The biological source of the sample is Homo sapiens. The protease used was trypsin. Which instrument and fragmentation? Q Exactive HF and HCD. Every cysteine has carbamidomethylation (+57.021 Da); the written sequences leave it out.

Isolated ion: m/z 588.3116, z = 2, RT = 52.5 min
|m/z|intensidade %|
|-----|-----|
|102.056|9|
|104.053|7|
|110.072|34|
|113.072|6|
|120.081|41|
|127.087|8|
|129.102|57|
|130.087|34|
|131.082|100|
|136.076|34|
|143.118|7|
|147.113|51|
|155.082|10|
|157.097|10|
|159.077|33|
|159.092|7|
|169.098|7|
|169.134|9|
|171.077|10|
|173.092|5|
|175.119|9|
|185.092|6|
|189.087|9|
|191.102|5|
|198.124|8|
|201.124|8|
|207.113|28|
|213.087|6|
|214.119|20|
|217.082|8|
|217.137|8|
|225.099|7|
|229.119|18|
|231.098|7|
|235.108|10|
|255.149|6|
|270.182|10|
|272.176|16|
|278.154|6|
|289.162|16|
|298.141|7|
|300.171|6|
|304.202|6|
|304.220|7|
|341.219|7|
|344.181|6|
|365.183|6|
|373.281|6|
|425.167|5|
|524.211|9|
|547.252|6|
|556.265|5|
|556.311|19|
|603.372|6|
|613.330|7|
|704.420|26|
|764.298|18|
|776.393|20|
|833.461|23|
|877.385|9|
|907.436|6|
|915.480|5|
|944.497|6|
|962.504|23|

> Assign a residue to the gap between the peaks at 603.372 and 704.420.
Measured gap 101.048 versus residue mass 101.048: a match to threonine (T).

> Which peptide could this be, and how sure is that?
GGVEETTELLK, probability 99%

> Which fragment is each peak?
147.113 y1+, 373.281 y3+, 603.372 y5+, 704.420 y6+, 833.461 y7+, 962.504 y8+, 214.119 b3+, 129.102 y1-H2O+, 130.087 y1-NH3+, 944.497 y8-H2O+, 344.181 TEL internal, 102.056 imm(E)

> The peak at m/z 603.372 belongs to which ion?
The peak at m/z 603.372 comes from y5+, that is, the last 5 residues (TELLK), charge 1+.

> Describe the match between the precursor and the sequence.
Error in ppm: +0.4 (calculated m/z 588.3113).